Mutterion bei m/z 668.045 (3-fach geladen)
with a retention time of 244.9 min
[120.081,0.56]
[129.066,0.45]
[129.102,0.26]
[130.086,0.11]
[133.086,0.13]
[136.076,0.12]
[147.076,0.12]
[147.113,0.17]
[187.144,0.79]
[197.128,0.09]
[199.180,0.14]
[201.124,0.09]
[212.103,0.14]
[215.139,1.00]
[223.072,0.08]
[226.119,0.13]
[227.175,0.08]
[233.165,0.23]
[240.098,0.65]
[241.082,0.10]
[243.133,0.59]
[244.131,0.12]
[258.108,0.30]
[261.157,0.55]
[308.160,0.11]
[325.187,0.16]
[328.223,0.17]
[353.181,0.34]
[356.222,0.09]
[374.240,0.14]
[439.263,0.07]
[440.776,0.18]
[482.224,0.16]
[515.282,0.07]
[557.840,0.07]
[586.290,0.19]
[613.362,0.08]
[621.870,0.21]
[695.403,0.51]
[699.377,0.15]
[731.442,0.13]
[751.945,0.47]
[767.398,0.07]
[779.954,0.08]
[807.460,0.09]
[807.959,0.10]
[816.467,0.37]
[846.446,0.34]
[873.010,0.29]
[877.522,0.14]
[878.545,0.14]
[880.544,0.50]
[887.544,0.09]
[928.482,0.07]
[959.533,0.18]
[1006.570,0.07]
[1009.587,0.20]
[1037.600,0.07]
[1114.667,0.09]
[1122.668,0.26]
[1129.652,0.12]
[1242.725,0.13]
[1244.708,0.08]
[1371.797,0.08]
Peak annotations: 215.139 LE-CO internal, 240.098 b2-H2O, 243.133 LE internal, 120.081 imm(F), 261.157 y2, 695.403 y11 2+, 751.945 y12 2+, 816.467 y13 2+, 353.181 b3-H2O, 258.108 b2, 873.010 y14 2+, 129.102 y1-H2O, 621.870 y10 2+, 147.113 y1, 482.224 b4-H2O, 374.240 y3, 731.442 y6, 1242.725 y10, 244.131 y2-NH3, 130.086 y1-NH3, 807.959 y13-NH3 2+, 241.082 b2-NH3, 887.544 y7, 1114.667 y9, 807.460 y13-H2O 2+, 613.362 y10-NH3 2+, 557.840 y9 2+
Proposed peptides:
* EQLELFQNIRPLFINK, probability 99%
Modified residues: none
Calculated mass: 2001.1047 Da
Bond coverage: 11 of 15
Observed mass: 2001.113 Da
Residues whose order the peaks leave open: E1-Q2, N8-I9, P11-F13

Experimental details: Taxon: Homo sapiens. Experimental condition: material: cells; time: 8 h chase. Enzyme used for proteolysis: trypsin. Fragmented by HCD.